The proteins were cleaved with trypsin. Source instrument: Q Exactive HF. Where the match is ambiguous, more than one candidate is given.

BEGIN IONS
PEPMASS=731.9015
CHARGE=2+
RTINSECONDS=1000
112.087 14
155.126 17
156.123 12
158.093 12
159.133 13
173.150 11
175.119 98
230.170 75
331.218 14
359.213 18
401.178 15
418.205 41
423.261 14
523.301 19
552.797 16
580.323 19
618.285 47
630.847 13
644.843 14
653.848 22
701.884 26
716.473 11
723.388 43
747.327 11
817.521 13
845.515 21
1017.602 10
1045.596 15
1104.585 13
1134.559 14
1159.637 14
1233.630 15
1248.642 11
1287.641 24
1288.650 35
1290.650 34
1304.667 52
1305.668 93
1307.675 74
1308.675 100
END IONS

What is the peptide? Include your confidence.
- (tmt)-EK(tmt)EAENER (99%)

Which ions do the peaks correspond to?
112.087 imm. R-NH3
158.093 y1-NH3
175.119 y1
230.170 tag ion
331.218 a1
359.213 b1
401.178 y3-NH3
418.205 y3
523.301 b5++
552.797 y7++
580.323 b6++
618.285 y5
644.843 b7++
716.473 b2
723.388 prec-NH3++
747.327 y6
817.521 a3
845.515 b3
1017.602 a5
1045.596 b5
1104.585 y7
1159.637 b6

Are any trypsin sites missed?
Uncut after K2; total 1.

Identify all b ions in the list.
b1, b2, b3, b5, b6 and b7.

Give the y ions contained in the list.
y1, y3, y5, y6 and y7.